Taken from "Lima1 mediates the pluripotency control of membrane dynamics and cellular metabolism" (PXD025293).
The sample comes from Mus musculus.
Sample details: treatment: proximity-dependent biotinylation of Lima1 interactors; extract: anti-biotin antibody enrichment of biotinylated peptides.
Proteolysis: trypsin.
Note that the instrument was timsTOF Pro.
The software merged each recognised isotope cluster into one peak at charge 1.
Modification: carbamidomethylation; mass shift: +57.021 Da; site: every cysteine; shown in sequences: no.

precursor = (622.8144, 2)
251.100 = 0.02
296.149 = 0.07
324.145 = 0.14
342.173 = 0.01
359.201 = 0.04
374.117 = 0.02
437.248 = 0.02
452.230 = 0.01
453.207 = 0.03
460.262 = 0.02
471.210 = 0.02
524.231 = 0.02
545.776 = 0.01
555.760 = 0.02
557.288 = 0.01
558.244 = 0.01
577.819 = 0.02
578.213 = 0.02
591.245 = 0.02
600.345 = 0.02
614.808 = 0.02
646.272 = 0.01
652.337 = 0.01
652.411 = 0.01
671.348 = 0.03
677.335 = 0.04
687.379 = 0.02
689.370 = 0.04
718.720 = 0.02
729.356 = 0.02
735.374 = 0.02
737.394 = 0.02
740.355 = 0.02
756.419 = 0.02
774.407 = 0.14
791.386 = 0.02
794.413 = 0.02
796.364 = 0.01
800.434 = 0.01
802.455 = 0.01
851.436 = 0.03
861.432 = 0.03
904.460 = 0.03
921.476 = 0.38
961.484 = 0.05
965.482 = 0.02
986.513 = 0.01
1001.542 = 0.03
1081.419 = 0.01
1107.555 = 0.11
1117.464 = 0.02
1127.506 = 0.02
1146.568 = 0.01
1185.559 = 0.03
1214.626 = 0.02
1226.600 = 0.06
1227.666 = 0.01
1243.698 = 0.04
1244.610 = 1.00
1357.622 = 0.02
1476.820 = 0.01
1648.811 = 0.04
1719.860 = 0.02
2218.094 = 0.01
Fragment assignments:
y3 +PSR 359.201
y5 +LQ 600.345
y6 +S 687.379
y7 +S 774.407
y8 +F 921.476
y9 +W 1107.555
b2 +HW 324.145
b3 +F 471.210
b4 +S 558.244
y3-NH3 342.173
b3-H2O 453.207
b6-H2O 740.355
a2 296.149
p 1244.610
Putative peptide: HWFSSLQPSR
Estimated confidence: confident, 99%
Modified residues: none
Chemical formula: C57H81N17O15
Calculated monoisotopic mass: 1243.6098 Da
Matched intensity: 65%
Bonds covered: 6 of 9
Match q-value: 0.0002
Protein's organism: Mus musculus
Precursor neutral mass: 1243.614 Da